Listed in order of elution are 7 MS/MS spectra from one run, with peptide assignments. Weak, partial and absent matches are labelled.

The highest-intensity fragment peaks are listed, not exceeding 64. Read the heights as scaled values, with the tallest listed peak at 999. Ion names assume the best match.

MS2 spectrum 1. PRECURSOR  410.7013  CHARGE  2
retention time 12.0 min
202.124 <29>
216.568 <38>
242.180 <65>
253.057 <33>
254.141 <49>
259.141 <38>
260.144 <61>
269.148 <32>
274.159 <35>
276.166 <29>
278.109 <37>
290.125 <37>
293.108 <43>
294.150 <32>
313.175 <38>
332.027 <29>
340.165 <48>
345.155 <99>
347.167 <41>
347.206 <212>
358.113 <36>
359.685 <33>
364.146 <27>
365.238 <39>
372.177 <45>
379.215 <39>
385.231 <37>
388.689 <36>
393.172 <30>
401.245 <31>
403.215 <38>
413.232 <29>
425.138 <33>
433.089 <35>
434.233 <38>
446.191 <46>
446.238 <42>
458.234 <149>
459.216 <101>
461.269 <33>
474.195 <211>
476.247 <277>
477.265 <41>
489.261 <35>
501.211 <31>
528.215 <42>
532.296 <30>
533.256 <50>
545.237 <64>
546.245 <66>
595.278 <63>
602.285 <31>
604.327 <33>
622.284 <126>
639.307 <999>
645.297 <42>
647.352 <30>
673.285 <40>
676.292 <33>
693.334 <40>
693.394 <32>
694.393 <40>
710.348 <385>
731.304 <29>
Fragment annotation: no ion series assigned
Leading candidate: no reliable match

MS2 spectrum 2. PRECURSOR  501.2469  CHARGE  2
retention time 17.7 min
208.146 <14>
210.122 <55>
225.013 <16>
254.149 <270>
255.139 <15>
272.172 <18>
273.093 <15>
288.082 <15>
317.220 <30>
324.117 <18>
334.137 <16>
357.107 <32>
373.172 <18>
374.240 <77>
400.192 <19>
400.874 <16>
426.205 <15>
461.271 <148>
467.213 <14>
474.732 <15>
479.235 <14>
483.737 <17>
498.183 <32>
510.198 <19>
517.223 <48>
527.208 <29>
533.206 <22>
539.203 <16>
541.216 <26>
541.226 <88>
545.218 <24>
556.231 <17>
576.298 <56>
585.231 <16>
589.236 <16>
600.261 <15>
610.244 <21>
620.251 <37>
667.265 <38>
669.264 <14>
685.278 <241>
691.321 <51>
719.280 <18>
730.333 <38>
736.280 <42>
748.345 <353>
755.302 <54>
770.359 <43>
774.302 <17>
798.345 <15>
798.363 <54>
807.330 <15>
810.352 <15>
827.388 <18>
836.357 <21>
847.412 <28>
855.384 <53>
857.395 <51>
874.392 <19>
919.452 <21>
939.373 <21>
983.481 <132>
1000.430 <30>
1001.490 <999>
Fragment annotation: 317.220: y3 | 374.240: y4 | 461.271: y5 | 576.298: y6 | 691.321: y7 | 748.345: y8 | 847.412: y9 | 254.149: b3 | 541.226: b6 | 685.278: b8 | 798.363: b9 | 855.384: b10 | 730.333: y8-H2O | 610.244: b7-H2O | 667.265: b8-H2O | 827.388: a10 | 1001.490: precursor | 288.082: int GDD | 373.172: int DSGL
Leading candidate: T[-18.0106]AVGDDSGLGK, probability 0.90
Mods: dehydration on T1
Theoretical neutral mass: 1000.4825 Da
Error: -3.3 ppm
Species: Caulobacter vibrioides
Stretches of unproven order: T1-A2

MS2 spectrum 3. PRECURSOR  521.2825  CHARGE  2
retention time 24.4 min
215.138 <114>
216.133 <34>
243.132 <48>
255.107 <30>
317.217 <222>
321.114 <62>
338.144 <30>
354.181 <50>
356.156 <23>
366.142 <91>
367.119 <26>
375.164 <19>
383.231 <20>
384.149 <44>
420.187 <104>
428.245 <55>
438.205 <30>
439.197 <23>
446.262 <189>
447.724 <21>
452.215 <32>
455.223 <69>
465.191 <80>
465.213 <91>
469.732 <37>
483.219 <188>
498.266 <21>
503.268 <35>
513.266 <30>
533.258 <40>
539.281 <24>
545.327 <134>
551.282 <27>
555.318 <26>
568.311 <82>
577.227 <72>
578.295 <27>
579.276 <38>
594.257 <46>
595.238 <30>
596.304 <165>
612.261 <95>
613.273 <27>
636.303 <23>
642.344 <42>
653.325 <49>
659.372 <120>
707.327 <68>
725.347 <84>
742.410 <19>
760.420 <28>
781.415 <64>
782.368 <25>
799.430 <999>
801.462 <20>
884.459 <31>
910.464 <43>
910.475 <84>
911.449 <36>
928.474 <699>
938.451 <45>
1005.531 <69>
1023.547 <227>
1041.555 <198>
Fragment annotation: 317.217: y3 | 446.262: y4 | 545.327: y5 | 659.372: y6 | 742.410: y7 | 799.430: y8 | 928.474: y9 | 243.132: b2 | 596.304: b6 | 725.347: b7 | 428.245: y4-H2O | 642.344: y6-NH3 | 781.415: y8-H2O | 910.464: y9-H2O | 911.449: y9-NH3 | 578.295: b6-H2O | 579.276: b6-NH3 | 215.138: a2 | 568.311: a6 | 1041.555: precursor | 255.107: int GT[-18.0106]N | 384.149: int EGT[-18.0106]N
Leading candidate: LEGT[-18.0106]NVELGK, probability 0.85
Mods: dehydration on T4
Theoretical neutral mass: 1040.5502 Da
Error: +0.2 ppm
Species: Caulobacter vibrioides
Stretches of unproven order: L8-K10

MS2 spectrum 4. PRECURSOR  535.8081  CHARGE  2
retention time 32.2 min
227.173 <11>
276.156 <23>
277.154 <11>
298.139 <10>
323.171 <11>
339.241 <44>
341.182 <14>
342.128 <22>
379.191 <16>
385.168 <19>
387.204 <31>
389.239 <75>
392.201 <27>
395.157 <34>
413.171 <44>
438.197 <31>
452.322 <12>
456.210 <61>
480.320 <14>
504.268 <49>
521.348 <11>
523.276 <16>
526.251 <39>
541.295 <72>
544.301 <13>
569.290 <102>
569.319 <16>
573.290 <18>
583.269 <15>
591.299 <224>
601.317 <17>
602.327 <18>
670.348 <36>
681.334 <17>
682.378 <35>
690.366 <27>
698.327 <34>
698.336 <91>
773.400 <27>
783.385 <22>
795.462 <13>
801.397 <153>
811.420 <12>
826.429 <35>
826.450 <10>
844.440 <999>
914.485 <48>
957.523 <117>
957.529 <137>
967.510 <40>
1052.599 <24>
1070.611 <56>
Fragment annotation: 276.156: y2 | 389.239: y3 | 504.268: y4 | 591.299: y5 | 690.366: y6 | 773.400: y7 | 387.204: y7^2+ | 844.440: y8 | 957.523: y9 | 227.173: b2 | 480.320: b5 | 682.378: b7 | 795.462: b8 | 573.290: y5-H2O | 826.429: y8-H2O | 452.322: a5 | 1070.611: precursor | 341.182: int AT[-18.0106]VS | 385.168: int T[-18.0106]VSD
Leading candidate: LIAT[-18.0106]VSDLEK, probability 0.90
Mods: dehydration on T4
Theoretical neutral mass: 1069.6019 Da
Error: -0.3 ppm
Species: Caulobacter vibrioides
Stretches of unproven order: E9-K10

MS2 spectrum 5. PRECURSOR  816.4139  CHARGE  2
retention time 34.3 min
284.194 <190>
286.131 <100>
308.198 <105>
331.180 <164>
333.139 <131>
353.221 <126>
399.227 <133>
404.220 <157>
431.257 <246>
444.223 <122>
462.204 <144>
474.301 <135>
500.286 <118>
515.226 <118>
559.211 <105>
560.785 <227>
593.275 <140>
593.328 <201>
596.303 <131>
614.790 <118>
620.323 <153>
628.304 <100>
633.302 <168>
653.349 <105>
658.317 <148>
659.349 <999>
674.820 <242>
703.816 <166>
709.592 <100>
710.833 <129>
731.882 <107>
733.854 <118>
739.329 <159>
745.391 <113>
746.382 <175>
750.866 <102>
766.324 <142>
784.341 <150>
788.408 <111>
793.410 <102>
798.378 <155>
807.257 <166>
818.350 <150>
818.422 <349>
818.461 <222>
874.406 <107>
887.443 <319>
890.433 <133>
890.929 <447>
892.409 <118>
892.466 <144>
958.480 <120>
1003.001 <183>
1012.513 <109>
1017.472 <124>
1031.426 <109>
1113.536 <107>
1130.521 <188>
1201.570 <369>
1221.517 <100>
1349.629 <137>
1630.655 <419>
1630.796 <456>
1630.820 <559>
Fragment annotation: 404.220: y3 | 659.349: y6 | 887.443: y8 | 444.223: y8^2+ | 958.480: y9 | 1130.521: y11 | 1201.570: y12 | 674.820: y13^2+ | 284.194: b3 | 431.257: b4 | 745.391: b8 | 750.866: y15-H2O^2+
Leading candidate: IVAFAN[+0.9840]GAPMPSAQTR, probability 0.85
Mods: deamidation on N6
Theoretical neutral mass: 1630.8137 Da
Error: -0.3 ppm
Species: Caulobacter vibrioides
Stretches of unproven order: I1-A3, N6-G7, P9-M10, P11-A13, Q14-R16

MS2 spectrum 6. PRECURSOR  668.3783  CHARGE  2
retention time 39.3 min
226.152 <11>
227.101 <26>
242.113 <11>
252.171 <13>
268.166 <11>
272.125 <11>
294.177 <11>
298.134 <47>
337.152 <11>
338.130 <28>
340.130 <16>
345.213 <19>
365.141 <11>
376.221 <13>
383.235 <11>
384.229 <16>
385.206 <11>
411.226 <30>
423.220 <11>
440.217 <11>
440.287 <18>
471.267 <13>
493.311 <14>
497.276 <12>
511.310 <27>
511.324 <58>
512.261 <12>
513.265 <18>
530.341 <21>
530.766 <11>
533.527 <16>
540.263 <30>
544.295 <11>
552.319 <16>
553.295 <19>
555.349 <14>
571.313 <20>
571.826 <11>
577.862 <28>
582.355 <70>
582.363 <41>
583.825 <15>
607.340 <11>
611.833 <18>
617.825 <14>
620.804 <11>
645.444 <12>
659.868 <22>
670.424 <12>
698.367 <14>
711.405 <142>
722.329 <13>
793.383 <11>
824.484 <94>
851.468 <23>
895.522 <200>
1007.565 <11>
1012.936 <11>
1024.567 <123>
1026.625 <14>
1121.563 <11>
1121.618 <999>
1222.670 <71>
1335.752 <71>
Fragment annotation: 440.287: y4 | 511.324: y5 | 582.363: y6 | 711.405: y7 | 824.484: y8 | 895.522: y9 | 1024.567: y10 | 1121.618: y11 | 1222.670: y12 | 611.833: y12^2+ | 493.311: y5-H2O | 294.177: b3-H2O | 423.220: b4-H2O | 607.340: b6-H2O | 659.868: precursor-NH3^2+ | 1335.752: precursor | 227.101: int PE | 268.166: int AIT[-18.0106] | 272.125: int EAA | 385.206: int ALEA | 411.226: int PEAL | 540.263: int PEALE
Leading candidate: ITPEALEAAIT[-18.0106]PK, probability 0.60

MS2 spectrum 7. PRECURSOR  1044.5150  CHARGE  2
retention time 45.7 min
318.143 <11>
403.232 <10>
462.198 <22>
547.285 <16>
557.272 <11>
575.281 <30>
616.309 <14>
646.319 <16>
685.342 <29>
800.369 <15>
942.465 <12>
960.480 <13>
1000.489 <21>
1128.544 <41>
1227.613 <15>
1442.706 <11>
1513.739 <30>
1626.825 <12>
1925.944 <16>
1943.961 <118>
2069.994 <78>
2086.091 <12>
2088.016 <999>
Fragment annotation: 685.342: y5 | 800.369: y6 | 1000.489: y8 | 1128.544: y10 | 1227.613: y11 | 1442.706: y13 | 1513.739: y14 | 1626.825: y15 | 1943.961: y18 | 462.198: b5 | 575.281: b6 | 646.319: b7 | 960.480: b10 | 1925.944: y18-H2O | 557.272: b6-H2O | 942.465: b10-H2O | 547.285: a6 | 2088.016: precursor | 318.143: int PGY | 616.309: int PGYIAN
Leading candidate: GSPGYIANTVGASIDHELMR, probability 0.90
Mods: none
Theoretical neutral mass: 2087.0106 Da
Error: +2.3 ppm
Species: Caulobacter vibrioides
Stretches of unproven order: G1-S2, P3-Y5, N8-T9, G11-A12, S13-I14, H16-R20

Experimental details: The specimen is from Caulobacter vibrioides NA1000. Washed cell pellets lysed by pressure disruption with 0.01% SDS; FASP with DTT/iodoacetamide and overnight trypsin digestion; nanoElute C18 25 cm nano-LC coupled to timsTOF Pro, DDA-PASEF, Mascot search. Sample conditions: strain: NA1000; material: whole cells. Protease used: trypsin. MS instrument: timsTOF Pro.